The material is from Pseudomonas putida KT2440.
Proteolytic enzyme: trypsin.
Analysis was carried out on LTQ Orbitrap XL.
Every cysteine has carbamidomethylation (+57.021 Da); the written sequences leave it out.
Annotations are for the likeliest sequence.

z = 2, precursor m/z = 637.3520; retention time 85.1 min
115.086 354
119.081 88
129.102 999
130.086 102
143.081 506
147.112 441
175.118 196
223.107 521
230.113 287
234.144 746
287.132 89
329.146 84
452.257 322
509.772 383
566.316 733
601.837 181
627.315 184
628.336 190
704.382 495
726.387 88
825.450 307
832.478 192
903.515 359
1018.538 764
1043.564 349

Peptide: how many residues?
12 residues long.

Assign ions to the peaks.
147.112  y1+
234.144  y2+
704.382  y6+
832.478  y7+
903.515  y8+
452.257  y8++
1018.538  y9+
509.772  y9++
566.316  y10++
601.837  y11++
143.081  b2+
129.102  y1-H2O+
130.086  y1-NH3+
115.086  a2+

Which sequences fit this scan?
  AAIDAKVEELSK, secure

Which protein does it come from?
Chaperone protein DnaK (dnaK, Q88DU2), residues 582 to 593.

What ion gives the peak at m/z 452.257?
The m/z 452.257 peak is y8++, meaning the last 8 residues (AKVEELSK), charge 2+.